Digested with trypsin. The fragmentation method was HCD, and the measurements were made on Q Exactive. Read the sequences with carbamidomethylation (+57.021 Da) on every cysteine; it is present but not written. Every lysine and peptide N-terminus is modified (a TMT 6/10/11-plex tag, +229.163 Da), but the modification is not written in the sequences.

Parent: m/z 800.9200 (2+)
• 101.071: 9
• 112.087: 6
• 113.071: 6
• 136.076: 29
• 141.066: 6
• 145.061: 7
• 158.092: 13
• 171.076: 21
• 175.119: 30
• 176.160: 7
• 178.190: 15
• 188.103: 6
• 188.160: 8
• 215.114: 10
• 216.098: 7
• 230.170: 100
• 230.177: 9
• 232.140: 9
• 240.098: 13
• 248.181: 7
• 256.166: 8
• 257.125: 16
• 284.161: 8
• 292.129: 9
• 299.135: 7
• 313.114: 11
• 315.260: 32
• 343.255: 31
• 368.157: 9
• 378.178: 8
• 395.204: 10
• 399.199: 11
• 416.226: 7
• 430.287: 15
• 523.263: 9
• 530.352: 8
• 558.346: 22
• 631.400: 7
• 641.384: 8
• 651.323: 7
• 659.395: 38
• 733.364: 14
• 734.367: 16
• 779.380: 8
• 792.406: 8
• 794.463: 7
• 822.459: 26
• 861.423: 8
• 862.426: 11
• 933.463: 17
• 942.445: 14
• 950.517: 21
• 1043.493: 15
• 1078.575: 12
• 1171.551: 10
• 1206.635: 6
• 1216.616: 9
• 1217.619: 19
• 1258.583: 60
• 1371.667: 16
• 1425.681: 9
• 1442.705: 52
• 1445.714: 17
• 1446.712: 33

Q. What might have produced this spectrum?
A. ISQTYQQQYGR
Est. probability: 99%
Lower-ranked matches: none found

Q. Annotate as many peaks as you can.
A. 101.071 (Imm-Q) | 112.087 (Imm-R-NH3) | 136.076 (Imm-Y) | 158.092 (y1-NH3) | 175.119 (y1) | 188.103 (internal SQ-CO) | 215.114 (y2-NH3) | 216.098 (internal SQ) | 230.170 (intact tag) | 232.140 (y2) | 257.125 (internal QQ) | 292.129 (internal YQ) | 315.260 (a1) | 343.255 (b1) | 378.178 (y3-NH3) | 395.204 (y3) | 430.287 (b2) | 523.263 (y4) | 530.352 (a3) | 558.346 (b3) | 631.400 (a4) | 641.384 (b4-H2O) | 651.323 (y5) | 659.395 (b4) | 779.380 (y6) | 792.406 (p-NH3^2) | 794.463 (a5) | 822.459 (b5) | 942.445 (y7) | 950.517 (b6) | 1043.493 (y8) | 1078.575 (b7) | 1171.551 (y9) | 1206.635 (b8) | 1258.583 (y10)

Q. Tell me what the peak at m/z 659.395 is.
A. The peak at m/z 659.395 is assigned to b4, which represents the first 4 residues (ISQT), charge 1+.

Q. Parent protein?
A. Annexin A4 (ANXA4, P09525), residues 124 to 134.